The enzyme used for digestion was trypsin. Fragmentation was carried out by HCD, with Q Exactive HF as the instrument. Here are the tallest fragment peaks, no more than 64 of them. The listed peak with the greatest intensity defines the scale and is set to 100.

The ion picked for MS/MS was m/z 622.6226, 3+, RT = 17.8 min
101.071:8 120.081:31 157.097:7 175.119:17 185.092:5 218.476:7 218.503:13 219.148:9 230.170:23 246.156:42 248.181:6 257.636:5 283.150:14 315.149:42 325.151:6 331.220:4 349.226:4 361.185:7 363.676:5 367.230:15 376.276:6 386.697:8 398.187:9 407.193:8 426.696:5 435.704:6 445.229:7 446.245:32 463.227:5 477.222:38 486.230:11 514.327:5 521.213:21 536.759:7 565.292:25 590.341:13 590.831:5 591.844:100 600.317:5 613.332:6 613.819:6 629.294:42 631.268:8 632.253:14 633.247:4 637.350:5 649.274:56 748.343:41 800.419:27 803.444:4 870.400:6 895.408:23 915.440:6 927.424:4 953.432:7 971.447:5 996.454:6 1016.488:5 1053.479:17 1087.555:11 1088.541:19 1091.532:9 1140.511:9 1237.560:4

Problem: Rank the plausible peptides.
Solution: [+229.1629]-HM[+15.9949]DPSGTFVQC[+57.0215]DAR 0.99

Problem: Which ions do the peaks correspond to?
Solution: [(101.071, "imm(Q)"), (120.081, "imm(F)"), (157.097, "internal PS-CO"), (175.119, "y1"), (185.092, "internal PS"), (230.170, "tag ion"), (246.156, "y2"), (257.636, "b2++"), (315.149, "b3++"), (361.185, "y3"), (363.676, "b4++"), (367.230, "b1"), (398.187, "b5-H2O++"), (407.193, "b5++"), (426.696, "b6-H2O++"), (435.704, "b6++"), (477.222, "b7-H2O++"), (486.230, "b7++"), (521.213, "y4"), (565.292, "b3-CH4SO"), (629.294, "b3"), (631.268, "y5-H2O"), (632.253, "y5-NH3"), (649.274, "y5"), (748.343, "y6"), (870.400, "b6"), (895.408, "y7"), (953.432, "b7-H2O"), (971.447, "b7"), (996.454, "y8"), (1053.479, "y9"), (1140.511, "y10"), (1237.560, "y11")]

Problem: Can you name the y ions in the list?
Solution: y1, y2, y3, y4, y5, y6, y7, y8, y9, y10 and y11.